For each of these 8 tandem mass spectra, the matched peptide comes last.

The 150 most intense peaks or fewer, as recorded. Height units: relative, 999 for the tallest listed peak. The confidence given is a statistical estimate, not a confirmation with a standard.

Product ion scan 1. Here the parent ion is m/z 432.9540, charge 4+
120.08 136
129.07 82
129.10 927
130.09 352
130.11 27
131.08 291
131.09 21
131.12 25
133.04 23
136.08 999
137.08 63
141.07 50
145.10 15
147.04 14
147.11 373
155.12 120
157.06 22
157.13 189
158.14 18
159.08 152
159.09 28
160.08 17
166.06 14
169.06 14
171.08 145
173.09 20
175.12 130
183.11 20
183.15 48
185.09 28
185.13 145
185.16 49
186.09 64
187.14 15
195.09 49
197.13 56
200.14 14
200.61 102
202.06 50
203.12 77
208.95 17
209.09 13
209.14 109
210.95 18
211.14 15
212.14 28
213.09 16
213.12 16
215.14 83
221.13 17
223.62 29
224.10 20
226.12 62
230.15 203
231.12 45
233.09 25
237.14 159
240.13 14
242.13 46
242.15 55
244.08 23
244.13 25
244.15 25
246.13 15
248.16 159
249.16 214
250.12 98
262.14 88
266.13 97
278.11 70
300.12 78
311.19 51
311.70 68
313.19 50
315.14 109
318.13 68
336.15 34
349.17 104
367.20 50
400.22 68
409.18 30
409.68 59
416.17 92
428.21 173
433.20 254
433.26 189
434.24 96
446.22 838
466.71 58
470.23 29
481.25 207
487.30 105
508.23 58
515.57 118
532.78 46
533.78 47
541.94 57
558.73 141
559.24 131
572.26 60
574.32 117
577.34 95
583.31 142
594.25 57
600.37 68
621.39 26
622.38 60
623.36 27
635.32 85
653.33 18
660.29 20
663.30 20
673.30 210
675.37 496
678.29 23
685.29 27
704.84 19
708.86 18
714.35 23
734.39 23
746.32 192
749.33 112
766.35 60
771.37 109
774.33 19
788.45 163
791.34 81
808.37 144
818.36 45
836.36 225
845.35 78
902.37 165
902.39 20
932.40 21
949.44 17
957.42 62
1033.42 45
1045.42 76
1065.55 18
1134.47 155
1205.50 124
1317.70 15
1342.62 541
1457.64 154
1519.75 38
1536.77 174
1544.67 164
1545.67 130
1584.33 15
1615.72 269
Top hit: LASDYRDHGMTAYTK
Confidence: very strong
Alternative assignments: nothing close
PTMs: none; Chemical formula: C74H113N21O25S; Share of listed intensity explained: 36%; Stretches of unproven order: Y5-H8, T11-Y13
Marked peaks: 147.11 y1; 248.16 y2; 583.31 y5; 714.35 y6; 771.37 y7; 1342.62 y11; 1457.64 y12; 1544.67 y13; 515.57 y13³⁺; 1615.72 y14; 808.37 y14²⁺; 185.13 b2; 508.23 b9²⁺; 129.10 y1-H2O; 130.09 y1-NH3; 230.15 y2-H2O; 663.30 y11-NH3²⁺; 157.13 a2; 336.15 internal-TAY; 572.26 internal-YRDH; 136.08 imm. Y; 130.11 y1-H2O iso1; 131.09 y1-NH3 iso1; 137.08 imm. Y iso1; 158.14 a2 iso1; 1545.67 y13 iso1

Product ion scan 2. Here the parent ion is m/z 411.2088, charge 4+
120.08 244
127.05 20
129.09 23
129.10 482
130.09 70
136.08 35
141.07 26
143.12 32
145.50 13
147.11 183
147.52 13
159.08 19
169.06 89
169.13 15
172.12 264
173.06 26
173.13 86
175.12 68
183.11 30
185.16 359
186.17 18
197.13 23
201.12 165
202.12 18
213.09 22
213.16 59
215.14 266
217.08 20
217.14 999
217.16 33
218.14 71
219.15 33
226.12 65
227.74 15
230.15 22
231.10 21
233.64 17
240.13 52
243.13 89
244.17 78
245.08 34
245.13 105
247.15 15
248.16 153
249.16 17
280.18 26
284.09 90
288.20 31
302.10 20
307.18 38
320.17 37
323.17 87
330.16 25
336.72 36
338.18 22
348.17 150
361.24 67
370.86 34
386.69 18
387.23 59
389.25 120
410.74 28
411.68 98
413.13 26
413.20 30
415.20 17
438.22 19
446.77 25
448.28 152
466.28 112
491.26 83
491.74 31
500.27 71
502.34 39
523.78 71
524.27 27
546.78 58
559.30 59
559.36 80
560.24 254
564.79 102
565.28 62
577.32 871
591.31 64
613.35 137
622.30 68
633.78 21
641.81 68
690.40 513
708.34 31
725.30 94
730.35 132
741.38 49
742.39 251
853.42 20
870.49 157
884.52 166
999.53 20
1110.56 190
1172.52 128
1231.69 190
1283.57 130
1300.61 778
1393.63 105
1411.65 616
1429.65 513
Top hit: VLEGDEEKEFYRK
Confidence: very strong
Alternative assignments: nothing close
PTMs: none; Chemical formula: C73H112N18O25; Share of listed intensity explained: 40%; Stretches of unproven order: V1-L2, Y11-R12
Marked peaks: 147.11 y1; 466.28 y3; 233.64 y3²⁺; 613.35 y4; 307.18 y4²⁺; 742.39 y5; 870.49 y6; 999.53 y7; 500.27 y7²⁺; 564.79 y8²⁺; 622.30 y9²⁺; 415.20 y9³⁺; 1300.61 y10; 1429.65 y11; 213.16 b2; 129.10 y1-H2O; 130.09 y1-NH3; 491.26 y7-H2O²⁺; 1110.56 y8-H2O; 641.81 y10-H2O²⁺; 1411.65 y11-H2O; 185.16 a2; 284.09 internal-EGD-H2O; 302.10 internal-EGD; 120.08 imm. F; 136.08 imm. Y; 186.17 a2 iso1

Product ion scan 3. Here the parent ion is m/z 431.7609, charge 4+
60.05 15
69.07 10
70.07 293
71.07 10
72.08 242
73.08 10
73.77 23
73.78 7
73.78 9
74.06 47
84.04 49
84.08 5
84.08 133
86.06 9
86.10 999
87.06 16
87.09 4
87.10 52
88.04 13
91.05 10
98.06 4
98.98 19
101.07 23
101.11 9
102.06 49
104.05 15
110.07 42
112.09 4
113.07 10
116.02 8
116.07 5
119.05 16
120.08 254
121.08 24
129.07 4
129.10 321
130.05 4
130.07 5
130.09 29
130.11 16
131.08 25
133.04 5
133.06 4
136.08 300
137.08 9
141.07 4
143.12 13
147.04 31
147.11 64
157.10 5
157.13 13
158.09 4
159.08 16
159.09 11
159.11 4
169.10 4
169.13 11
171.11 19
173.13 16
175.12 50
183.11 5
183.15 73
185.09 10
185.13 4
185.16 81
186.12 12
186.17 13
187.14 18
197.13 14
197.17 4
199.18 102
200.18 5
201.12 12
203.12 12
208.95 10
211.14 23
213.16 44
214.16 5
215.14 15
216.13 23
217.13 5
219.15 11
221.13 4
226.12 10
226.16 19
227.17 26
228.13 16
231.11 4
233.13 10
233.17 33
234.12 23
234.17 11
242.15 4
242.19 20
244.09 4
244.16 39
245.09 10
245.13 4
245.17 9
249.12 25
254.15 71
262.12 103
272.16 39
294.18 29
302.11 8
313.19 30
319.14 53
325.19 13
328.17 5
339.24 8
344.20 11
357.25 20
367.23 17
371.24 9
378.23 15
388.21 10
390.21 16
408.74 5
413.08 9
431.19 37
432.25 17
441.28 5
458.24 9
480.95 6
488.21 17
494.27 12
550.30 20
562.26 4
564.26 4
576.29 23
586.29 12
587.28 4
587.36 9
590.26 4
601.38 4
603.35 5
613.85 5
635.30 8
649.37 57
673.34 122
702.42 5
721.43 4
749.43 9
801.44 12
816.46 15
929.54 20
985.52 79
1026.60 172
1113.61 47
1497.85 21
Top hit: LLGTLLKPSKPWNTR
Confidence: very strong
Alternative assignments: nothing close
PTMs: none; Chemical formula: C80H134N22O20; Share of listed intensity explained: 42%; Stretches of unproven order: T4-L5, P8-S9, N13-T14
Marked peaks: 175.12 y1; 390.21 y3; 576.29 y4; 673.34 y5; 801.44 y6; 985.52 y8; 1113.61 y9; 613.85 y10²⁺; 480.95 y12³⁺; 1497.85 y13; 749.43 y13²⁺; 227.17 b2; 158.09 y1-NH3; 328.17 y5-H2O²⁺; 367.23 b4-H2O; 199.18 a2; 254.15 internal-LGT-H2O; 272.16 internal-LGT; 313.19 internal-KPS; 339.24 internal-LKP; 441.28 internal-KPSK; 60.05 imm. S; 70.07 imm. P; 74.06 imm. T; 84.08 imm. K-NH3; 86.10 imm. L/I; 87.06 imm. N; 101.11 imm. K; 112.09 imm. R-NH3; 159.09 imm. W; 71.07 imm. P iso1; 87.10 imm. L/I iso1; 200.18 a2 iso1

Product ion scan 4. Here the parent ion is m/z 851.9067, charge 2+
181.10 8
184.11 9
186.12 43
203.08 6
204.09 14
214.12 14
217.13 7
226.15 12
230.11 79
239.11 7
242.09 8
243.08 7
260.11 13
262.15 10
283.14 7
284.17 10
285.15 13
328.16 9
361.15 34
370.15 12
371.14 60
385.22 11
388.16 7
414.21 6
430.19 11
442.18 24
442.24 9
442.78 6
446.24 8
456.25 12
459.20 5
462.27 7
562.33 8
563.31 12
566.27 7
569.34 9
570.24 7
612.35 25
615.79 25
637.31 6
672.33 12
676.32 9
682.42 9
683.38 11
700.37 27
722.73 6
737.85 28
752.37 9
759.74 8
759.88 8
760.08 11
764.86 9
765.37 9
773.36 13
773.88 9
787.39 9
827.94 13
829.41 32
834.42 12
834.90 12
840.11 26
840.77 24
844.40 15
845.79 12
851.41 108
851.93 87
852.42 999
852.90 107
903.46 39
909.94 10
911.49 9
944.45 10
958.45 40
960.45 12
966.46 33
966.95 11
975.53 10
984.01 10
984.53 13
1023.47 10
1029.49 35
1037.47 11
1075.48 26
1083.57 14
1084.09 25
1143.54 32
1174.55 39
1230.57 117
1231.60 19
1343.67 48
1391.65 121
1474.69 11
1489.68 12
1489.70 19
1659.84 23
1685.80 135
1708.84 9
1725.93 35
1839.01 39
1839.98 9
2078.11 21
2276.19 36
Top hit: NVTDVVDTC[+57.0215]HSAGISK
Confidence: strong
Alternative assignments: nothing close
PTMs: carbamidomethylation on C9; Chemical formula: C69H115N21O27S; Share of listed intensity explained: 6%; Stretches of unproven order: N1-V2, T3-D4, C9-H10, S11-K16
Marked peaks: 562.33 y6; 960.45 y9; 1075.48 y10; 1174.55 y11; 637.31 y12²⁺; 1489.70 y14; 214.12 b2; 430.19 b4; 844.40 b8; 186.12 a2

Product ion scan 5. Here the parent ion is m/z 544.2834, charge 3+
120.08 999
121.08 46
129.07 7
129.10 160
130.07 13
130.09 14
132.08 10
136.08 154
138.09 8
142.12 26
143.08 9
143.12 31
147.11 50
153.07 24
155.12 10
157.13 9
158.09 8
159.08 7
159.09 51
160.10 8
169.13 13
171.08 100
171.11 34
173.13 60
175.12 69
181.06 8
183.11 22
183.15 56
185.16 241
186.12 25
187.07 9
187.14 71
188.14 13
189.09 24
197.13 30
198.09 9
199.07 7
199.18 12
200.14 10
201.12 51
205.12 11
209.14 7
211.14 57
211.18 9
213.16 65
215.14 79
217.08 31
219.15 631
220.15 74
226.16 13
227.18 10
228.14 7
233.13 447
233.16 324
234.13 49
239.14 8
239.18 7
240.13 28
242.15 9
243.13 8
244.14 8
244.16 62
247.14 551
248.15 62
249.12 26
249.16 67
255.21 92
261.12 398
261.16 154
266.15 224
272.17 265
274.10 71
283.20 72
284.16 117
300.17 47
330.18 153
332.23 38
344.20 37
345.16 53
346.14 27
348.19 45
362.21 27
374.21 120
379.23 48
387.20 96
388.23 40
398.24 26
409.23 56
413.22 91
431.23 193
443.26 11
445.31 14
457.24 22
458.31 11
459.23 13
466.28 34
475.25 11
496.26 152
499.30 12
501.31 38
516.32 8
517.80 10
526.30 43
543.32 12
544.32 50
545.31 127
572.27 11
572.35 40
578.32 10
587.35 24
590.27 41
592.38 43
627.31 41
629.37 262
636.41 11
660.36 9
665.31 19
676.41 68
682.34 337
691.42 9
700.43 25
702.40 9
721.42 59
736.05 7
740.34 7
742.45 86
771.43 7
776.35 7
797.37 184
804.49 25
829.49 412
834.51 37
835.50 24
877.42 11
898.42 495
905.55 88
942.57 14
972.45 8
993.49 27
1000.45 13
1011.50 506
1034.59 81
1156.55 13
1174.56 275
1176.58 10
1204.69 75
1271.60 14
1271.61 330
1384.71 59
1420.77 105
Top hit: VFLPYLTDWSHPR
Confidence: very strong
Alternative assignments: nothing close
PTMs: none; Chemical formula: C79H111N19O19; Share of listed intensity explained: 60%; Stretches of unproven order: V1-F2
Marked peaks: 175.12 y1; 272.17 y2; 409.23 y3; 205.12 y3²⁺; 496.26 y4; 682.34 y5; 797.37 y6; 898.42 y7; 1011.50 y8; 1174.56 y9; 1271.61 y10; 1384.71 y11; 247.14 b2; 158.09 y1-NH3; 665.31 y5-NH3; 993.49 y8-H2O; 1156.55 y9-H2O; 627.31 y10-H2O²⁺; 219.15 a2; 332.23 a3; 183.15 internal-LP-CO; 187.14 internal-LT-CO; 189.09 internal-TD-CO; 197.13 internal-LT-H2O; 199.07 internal-TD-H2O; 211.14 internal-LP; 215.14 internal-LT; 217.08 internal-TD; 233.13 internal-PY-CO; 233.16 internal-FL-CO; 261.12 internal-PY; 261.16 internal-FL; 374.21 internal-LPY; 475.25 internal-PYLT; 120.08 imm. F; 136.08 imm. Y; 159.09 imm. W; 121.08 imm. F iso1; 160.10 imm. W iso1; 220.15 a2 iso1; 234.13 internal-PY-CO iso1; 248.15 b2 iso1

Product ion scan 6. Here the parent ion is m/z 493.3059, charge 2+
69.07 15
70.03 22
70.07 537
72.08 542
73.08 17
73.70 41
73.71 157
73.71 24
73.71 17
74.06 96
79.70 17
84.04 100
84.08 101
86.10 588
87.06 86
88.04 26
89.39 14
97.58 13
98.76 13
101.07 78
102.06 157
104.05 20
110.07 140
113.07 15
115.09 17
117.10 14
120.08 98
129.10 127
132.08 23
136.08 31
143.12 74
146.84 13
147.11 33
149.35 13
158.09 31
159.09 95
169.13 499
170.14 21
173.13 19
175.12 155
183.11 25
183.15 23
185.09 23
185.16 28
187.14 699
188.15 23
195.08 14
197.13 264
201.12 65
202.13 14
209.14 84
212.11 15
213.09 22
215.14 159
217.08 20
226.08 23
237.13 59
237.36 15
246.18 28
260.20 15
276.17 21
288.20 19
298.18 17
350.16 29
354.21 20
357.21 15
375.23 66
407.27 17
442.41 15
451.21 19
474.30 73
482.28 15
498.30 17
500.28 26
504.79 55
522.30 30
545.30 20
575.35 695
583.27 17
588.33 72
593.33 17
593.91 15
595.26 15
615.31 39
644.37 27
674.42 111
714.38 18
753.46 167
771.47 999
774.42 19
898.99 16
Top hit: TLPVTVTVR
Confidence: very strong
Alternative assignments: nothing close
PTMs: none; Chemical formula: C44H80N12O13; Share of listed intensity explained: 64%; Stretches of unproven order: T1-L2, T7-V8
Marked peaks: 175.12 y1; 375.23 y3; 474.30 y4; 575.35 y5; 674.42 y6; 771.47 y7; 215.14 b2; 158.09 y1-NH3; 753.46 y7-H2O; 197.13 b2-H2O; 74.06 a1; 187.14 a2; 173.13 internal-VT-CO; 183.11 internal-VT-H2O; 201.12 internal-VT; 298.18 internal-PVT; 70.07 imm. P; 72.08 imm. V; 86.10 imm. L/I; 73.08 imm. V iso1; 188.15 a2 iso1; 202.13 internal-VT iso1

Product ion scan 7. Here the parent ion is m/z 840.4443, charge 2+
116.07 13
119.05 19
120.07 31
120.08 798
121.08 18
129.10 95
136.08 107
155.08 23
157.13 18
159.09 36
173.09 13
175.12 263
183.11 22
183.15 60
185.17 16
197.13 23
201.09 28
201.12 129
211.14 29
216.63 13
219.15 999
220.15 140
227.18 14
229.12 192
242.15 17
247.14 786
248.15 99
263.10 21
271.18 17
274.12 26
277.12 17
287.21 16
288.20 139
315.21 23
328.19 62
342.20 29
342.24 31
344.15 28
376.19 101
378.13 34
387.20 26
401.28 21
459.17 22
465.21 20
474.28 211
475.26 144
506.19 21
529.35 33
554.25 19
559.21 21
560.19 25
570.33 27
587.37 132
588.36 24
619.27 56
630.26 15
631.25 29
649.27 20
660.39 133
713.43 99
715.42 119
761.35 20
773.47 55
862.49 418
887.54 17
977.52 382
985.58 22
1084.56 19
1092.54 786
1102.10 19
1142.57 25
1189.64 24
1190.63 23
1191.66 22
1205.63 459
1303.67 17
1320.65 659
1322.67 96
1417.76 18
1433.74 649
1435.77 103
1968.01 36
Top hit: FVIDLDDFQIWLR
Confidence: very strong
Alternative assignments: nothing close
PTMs: none; Chemical formula: C81H118N18O21; Share of listed intensity explained: 81%; Stretches of unproven order: F1-V2
Marked peaks: 175.12 y1; 288.20 y2; 474.28 y3; 587.37 y4; 715.42 y5; 862.49 y6; 977.52 y7; 1092.54 y8; 1205.63 y9; 1320.65 y10; 1433.74 y11; 247.14 b2; 475.26 b4; 271.18 y2-NH3; 570.33 b5-H2O; 219.15 a2; 201.12 internal-ID-CO; 229.12 internal-ID; 242.15 internal-QI; 263.10 internal-DF; 328.19 internal-VID; 342.20 internal-IDL; 344.15 internal-DLD; 378.13 internal-DDF; 506.19 internal-DDFQ; 120.08 imm. F; 159.09 imm. W; 121.08 imm. F iso1; 220.15 a2 iso1; 248.15 b2 iso1

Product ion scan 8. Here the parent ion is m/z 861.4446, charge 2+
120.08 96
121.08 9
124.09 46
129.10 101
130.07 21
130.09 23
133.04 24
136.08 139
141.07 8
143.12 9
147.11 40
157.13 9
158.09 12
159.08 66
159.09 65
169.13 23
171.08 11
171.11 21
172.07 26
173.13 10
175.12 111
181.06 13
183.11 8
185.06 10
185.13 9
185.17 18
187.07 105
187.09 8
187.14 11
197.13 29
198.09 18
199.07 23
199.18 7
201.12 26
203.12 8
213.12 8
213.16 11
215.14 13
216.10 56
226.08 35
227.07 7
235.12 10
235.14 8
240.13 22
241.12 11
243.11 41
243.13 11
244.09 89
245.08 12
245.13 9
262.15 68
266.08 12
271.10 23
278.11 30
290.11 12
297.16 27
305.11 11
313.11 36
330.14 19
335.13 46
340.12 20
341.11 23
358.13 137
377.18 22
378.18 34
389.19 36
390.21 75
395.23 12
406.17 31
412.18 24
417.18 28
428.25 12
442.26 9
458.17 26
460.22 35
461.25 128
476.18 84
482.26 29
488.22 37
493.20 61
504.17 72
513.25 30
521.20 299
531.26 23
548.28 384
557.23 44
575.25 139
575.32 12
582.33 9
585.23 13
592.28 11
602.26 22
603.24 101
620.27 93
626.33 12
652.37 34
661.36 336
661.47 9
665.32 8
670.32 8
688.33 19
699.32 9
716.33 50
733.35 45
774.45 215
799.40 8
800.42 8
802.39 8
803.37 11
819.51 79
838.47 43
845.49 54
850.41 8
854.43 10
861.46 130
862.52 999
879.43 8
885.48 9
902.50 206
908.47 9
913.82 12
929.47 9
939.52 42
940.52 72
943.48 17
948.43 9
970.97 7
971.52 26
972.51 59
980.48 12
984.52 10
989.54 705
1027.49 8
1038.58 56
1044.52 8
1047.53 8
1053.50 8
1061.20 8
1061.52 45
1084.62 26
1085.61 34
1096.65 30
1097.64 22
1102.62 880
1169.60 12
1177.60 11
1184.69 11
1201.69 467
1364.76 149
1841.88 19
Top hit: DAGNYVLSQILSAQSR
Confidence: very strong
Alternative assignments: nothing close
PTMs: none; Chemical formula: C73H120N22O26; Share of listed intensity explained: 63%; Stretches of unproven order: D1-A2
Marked peaks: 175.12 y1; 262.15 y2; 390.21 y3; 461.25 y4; 548.28 y5; 661.36 y6; 774.45 y7; 902.50 y8; 989.54 y9; 1102.62 y10; 1201.69 y11; 1364.76 y12; 187.07 b2; 244.09 b3; 358.13 b4; 521.20 b5; 620.27 b6; 733.35 b7; 1061.52 b10; 158.09 y1-NH3; 245.13 y2-NH3; 531.26 y5-NH3; 885.48 y8-NH3; 971.52 y9-H2O; 972.51 y9-NH3; 1084.62 y10-H2O; 1085.61 y10-NH3; 226.08 b3-H2O; 340.12 b4-H2O; 341.11 b4-NH3; 504.17 b5-NH3; 603.24 b6-NH3; 716.33 b7-NH3; 159.08 a2; 216.10 a3; 330.14 a4; 493.20 a5; 172.07 internal-GN; 173.13 internal-LS-CO; 183.11 internal-LS-H2O; 185.17 internal-VL-CO; 201.12 internal-LS; 213.16 internal-VL; 243.11 internal-AGN; 278.11 internal-NY; 335.13 internal-GNY; 377.18 internal-NYV; 406.17 internal-AGNY; 428.25 internal-VLSQ; 442.26 internal-LSQI; 136.08 imm. Y

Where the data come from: Source species: Nematostella vectensis. The enzyme used for digestion was trypsin. Mass spectrometer used: Q Exactive. Processing: isotope clusters collapsed and converted to charge 1; other peaks left as measured.